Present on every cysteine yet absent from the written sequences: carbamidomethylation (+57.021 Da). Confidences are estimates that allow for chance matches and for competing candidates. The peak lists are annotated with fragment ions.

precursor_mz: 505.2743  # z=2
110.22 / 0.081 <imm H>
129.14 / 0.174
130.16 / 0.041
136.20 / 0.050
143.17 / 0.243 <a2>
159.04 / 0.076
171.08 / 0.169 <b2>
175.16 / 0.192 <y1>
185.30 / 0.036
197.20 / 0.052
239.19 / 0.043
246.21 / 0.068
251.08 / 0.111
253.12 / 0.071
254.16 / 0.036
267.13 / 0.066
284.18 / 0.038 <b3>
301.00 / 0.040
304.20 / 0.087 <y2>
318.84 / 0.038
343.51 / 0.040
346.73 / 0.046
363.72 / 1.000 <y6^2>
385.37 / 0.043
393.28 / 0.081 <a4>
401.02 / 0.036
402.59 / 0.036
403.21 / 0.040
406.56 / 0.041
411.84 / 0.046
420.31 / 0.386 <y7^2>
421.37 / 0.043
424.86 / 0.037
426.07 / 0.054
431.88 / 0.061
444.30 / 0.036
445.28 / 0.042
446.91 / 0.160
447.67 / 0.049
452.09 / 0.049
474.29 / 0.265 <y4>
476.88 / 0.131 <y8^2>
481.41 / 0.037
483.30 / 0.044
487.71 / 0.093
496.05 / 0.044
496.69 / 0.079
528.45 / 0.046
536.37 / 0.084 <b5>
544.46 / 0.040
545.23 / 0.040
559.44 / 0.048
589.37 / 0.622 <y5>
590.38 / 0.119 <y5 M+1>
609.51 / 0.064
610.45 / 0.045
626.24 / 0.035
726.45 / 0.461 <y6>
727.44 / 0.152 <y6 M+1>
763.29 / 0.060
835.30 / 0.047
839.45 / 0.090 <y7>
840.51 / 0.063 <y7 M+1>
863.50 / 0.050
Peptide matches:
#1 GLLHDAVER, near certain
PTMs: none | Mass error: -1.2 ppm | Intensity explained: 63% | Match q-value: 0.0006 | Taxon: Methylorubrum extorquens | Measured neutral mass: 1008.534 Da

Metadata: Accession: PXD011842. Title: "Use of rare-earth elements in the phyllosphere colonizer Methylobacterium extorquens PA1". Organism of origin: Methylorubrum extorquens PA1. The digest was prepared with trypsin. Spectra were recorded on Orbitrap Fusion using HCD fragmentation. Expect fragment mass errors of up to 0.5 m/z.